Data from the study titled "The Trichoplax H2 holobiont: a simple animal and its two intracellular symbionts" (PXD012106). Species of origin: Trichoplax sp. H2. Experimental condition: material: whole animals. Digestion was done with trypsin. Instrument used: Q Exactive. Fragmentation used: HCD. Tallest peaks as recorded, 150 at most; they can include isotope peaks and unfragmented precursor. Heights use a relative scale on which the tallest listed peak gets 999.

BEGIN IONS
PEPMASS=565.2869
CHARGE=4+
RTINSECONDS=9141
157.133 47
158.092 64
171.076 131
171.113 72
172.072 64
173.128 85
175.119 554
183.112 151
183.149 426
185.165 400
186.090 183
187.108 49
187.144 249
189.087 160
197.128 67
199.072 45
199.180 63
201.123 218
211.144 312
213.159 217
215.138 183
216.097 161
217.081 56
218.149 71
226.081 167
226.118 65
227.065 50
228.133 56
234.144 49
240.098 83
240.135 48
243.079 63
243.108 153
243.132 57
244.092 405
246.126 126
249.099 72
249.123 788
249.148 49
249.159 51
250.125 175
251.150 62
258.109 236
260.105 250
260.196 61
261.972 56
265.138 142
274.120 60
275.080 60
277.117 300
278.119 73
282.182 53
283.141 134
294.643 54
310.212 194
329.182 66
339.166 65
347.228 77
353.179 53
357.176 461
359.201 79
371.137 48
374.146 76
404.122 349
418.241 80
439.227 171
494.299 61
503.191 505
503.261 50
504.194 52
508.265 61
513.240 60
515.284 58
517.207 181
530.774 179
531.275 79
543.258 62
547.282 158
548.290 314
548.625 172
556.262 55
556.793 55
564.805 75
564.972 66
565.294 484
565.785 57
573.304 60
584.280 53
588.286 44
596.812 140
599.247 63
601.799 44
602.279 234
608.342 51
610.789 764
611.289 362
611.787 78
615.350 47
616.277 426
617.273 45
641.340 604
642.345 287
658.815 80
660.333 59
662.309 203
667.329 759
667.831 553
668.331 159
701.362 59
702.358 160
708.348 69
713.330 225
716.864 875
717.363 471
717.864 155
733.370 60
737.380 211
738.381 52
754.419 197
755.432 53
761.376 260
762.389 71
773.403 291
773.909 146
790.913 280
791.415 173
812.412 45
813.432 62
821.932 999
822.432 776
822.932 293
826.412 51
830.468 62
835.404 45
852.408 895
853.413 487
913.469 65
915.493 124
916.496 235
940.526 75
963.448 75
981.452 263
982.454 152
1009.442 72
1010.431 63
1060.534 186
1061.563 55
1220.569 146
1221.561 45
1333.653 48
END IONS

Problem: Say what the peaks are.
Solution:
  175.119 y1
  418.241 y3
  547.282 y4
  662.309 y5
  761.376 y6
  1060.534 y9
  530.774 y9^2
  1220.569 y10
  610.789 y10^2
  1333.653 y11
  667.329 y11^2
  716.864 y12^2
  773.403 y13^2
  821.932 y14^2
  548.290 y14^3
  260.105 b2
  374.146 b3
  503.191 b4
  616.277 b5
  713.330 b6
  826.412 b7
  158.092 y1-NH3
  265.138 y4-H2O^2
  602.279 y10-NH3^2
  658.815 y11-NH3^2
  708.348 y12-NH3^2
  599.247 b5-NH3
  310.212 internal-PIV
  339.166 internal-NEI-H2O
  357.176 internal-NEI
  404.122 internal-C(cam)NE
  517.207 internal-C(cam)NEI
  504.194 b4 isotope
  531.275 y9^2 isotope
  548.625 y14^3 isotope
  611.289 y10^2 isotope
  611.787 y10^2 2nd isotope
  667.831 y11^2 isotope
  668.331 y11^2 2nd isotope
  717.363 y12^2 isotope
  717.864 y12^2 2nd isotope
  773.909 y13^2 isotope
  822.432 y14^2 isotope
  822.932 y14^2 2nd isotope

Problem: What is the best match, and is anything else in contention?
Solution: {"VC(cam)NEIPIVLC(cam)GNKVDEKDR": 0.99}

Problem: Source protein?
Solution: GTP-binding nuclear protein (TRIADDRAFT_50649, B3S4L7, Trichoplax adhaerens), residues 115 to 133 (not unique: other genes encoding it, 1).

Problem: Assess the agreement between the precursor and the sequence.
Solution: Theory gives m/z 565.2871; the error is then -0.4 ppm.

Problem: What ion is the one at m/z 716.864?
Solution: mz=716.864; ion=y12^2; description=the last 12 residues (VLCGNKVDEKDR), charge 2+